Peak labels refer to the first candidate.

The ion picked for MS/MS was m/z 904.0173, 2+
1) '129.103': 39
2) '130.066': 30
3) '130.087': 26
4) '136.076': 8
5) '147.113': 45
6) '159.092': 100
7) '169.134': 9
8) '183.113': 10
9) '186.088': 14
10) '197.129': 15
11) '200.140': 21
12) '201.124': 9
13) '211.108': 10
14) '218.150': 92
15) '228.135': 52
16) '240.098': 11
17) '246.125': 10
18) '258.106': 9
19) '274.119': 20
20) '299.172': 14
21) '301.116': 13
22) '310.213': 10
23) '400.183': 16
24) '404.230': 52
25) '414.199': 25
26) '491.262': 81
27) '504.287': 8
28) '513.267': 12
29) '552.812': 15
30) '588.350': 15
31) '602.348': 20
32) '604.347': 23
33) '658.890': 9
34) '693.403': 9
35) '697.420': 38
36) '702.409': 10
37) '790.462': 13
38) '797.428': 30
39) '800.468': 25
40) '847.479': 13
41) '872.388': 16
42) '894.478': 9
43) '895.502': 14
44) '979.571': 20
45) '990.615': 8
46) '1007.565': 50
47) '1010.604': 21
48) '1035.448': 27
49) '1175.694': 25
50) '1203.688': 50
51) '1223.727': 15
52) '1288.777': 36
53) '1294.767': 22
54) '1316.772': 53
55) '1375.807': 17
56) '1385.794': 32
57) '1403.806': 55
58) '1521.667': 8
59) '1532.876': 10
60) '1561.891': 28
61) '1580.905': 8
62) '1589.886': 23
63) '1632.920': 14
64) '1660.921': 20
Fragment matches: 147.113 -> y1 +K, 218.150 -> y2 +A, 404.230 -> y3 +W, 491.262 -> y4 +S, 604.347 -> y5 +I, 800.468 -> y7 +PV, 1010.604 -> y9 +PL, 1223.727 -> y11 +GR, 1294.767 -> y12 +A, 697.420 -> y13^2 +V, 847.479 -> y16^2 +NAD, 228.135 -> b2 +IN, 299.172 -> b3 +A, 414.199 -> b4 +D, 513.267 -> b5 +V, 797.428 -> b8 +AGR, 894.478 -> b9 +P, 1007.565 -> b10 +L, 504.287 -> b10^2, 552.812 -> b11^2 +P, 1203.688 -> b12 +V, 602.348 -> b12^2, 1316.772 -> b13 +I, 658.890 -> b13^2, 1403.806 -> b14 +S, 702.409 -> b14^2, 1589.886 -> b15 +W, 1660.921 -> b16 +A, 129.103 -> y1-H2O, 130.087 -> y1-NH3, 201.124 -> y2-NH3, 1561.891 -> y15-H2O, 211.108 -> b2-NH3, 1385.794 -> b14-H2O, 693.403 -> b14-H2O^2, 200.140 -> a2, 979.571 -> a10, 1175.694 -> a12, 1288.777 -> a13, 1375.807 -> a14, 1632.920 -> a16, 895.502 -> prec-NH3^2, 169.134 -> internal PV-CO, 186.088 -> internal NA, 197.129 -> internal PV, 246.125 -> internal SW-CO, 274.119 -> internal SW, 301.116 -> internal NAD, 310.213 -> internal LPV, 400.183 -> internal NADV, 159.092 -> immonium W
Leading candidate: INADVAGRPLPVISWAK (prob. 99%)
Precursor mass error: +2.7 ppm | Intensity explained: 89% | Backbone bonds with an ion: 15 of 16 | Residues the ladder does not order: G7-R8

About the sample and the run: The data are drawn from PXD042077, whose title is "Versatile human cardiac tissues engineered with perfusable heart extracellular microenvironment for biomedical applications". The sample was taken from Sus scrofa domesticus. Experimental condition: material: decellularized heart extracellular matrix hydrogel. The digest was prepared with trypsin. Tandem mass spectra were obtained on Q Exactive HF by means of HCD fragmentation.